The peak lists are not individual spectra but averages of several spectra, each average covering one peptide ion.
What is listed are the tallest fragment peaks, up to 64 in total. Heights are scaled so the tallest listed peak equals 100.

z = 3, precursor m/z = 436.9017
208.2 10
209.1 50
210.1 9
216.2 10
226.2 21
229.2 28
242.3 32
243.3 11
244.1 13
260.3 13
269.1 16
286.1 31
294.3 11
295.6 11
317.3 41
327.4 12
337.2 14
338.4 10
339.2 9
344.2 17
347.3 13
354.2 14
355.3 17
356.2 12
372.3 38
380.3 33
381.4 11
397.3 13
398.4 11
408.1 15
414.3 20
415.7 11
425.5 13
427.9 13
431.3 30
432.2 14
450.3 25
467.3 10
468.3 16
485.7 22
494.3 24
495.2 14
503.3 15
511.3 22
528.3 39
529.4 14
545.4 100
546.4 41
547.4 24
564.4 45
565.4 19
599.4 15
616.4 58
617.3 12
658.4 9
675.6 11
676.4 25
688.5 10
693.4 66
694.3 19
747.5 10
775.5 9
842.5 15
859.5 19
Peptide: E[-18.0106]PIKNEANNGLK (99%)
Modifications: cyclisation to pyroglutamate on E1
Calculated mass: 1307.6834 Da
Backbone bonds with an ion: 10 of 11
Organism: Escherichia coli
Order not shown by the fragments: L11-K12
Fragment annotation:
mz,ion
260.3,y2
317.3,y3
431.3,y4
545.4,y5
616.4,y6
859.5,y8
494.3,y9++
599.4,y11++
209.1,b2
450.3,b4
564.4,b5
693.4,b6
347.3,b6++
242.3,y2-H2O
414.3,y4-NH3
528.3,y5-NH3
294.3,a3
529.4,y5-NH3 isotope
546.4,y5 isotope
565.4,b5 isotope
617.3,y6 isotope
694.3,b6 isotope

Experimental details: The sample comes from Escherichia coli. Acquired with HCD fragmentation. Fragments were measured at unit resolution, so match them within 0.5 m/z.